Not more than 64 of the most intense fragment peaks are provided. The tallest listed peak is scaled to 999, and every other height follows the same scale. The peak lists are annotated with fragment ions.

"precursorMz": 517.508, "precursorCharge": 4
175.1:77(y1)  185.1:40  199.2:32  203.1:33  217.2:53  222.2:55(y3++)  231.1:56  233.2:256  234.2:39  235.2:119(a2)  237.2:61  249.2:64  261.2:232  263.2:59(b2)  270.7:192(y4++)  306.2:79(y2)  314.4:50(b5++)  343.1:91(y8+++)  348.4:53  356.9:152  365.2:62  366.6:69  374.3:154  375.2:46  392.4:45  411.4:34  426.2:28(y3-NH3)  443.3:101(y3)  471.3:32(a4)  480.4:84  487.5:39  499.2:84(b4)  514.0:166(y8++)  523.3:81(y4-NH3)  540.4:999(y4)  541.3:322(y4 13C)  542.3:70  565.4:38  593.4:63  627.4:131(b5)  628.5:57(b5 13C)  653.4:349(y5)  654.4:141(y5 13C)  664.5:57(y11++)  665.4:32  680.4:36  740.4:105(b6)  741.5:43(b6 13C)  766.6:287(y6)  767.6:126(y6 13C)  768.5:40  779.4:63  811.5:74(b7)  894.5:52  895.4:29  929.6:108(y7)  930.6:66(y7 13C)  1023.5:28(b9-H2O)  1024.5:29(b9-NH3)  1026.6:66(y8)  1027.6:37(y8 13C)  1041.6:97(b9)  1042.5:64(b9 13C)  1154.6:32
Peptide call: FDVHQLAN[Deamidated]DPYLLPHMR
Certainty: good
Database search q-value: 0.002 | Neutral mass: 2066.003 Da | Residues the ladder does not order: F1-D2, V3-H4, N8-D9

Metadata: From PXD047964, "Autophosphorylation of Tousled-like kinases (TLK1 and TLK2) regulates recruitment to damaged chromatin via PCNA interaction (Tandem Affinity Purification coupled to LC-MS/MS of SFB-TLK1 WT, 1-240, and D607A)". The sample under study is from Homo sapiens. Experimental condition: strain: HEK293T; material: cells; treatment: tandem affinity purification with SFB-TLK1 bait; extract: streptavidin and S-protein affinity purified complexes. Protein digestion was performed with trypsin. The mass spectrometer used for acquisition was Orbitrap Fusion Lumos. Fragment masses are of low resolution, good to about 0.5 m/z.